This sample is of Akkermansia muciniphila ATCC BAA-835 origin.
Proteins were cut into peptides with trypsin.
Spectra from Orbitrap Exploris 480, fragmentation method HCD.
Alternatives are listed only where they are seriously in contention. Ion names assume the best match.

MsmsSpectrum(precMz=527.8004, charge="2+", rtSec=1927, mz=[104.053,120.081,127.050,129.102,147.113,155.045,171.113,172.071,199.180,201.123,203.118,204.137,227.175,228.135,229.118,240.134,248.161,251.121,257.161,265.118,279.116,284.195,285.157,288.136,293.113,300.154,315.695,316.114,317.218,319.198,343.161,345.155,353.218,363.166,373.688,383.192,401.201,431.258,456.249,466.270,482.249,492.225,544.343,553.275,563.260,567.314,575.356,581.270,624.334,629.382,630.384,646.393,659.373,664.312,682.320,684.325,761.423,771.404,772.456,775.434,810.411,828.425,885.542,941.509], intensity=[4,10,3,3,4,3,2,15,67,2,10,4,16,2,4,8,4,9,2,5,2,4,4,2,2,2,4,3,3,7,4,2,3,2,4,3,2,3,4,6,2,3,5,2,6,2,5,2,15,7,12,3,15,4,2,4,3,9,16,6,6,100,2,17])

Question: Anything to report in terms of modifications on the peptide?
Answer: None to report.

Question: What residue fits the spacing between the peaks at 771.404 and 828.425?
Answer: The gap comes to 57.021. The residue that fits is glycine (G), residue mass 57.021.

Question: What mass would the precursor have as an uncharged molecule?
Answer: Computed: 1053.586 Da. Method: (m/z − 1.00728) × 2.

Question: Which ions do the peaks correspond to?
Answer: F immonium (120.08), y1-H2O (129.10), y1 (147.11), int. IG (171.11), a2 (199.18), b2 (227.18), y2 (248.16), b3 (284.20), y3 (319.20), int. GFGT (363.17), y4 (466.27), y5 (567.31), y6 (624.33), y7 (771.40), y8-H2O (810.41), y8 (828.43), y9 (941.51)

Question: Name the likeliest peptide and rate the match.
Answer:
- IIGFGTFATK (confidence 0.99)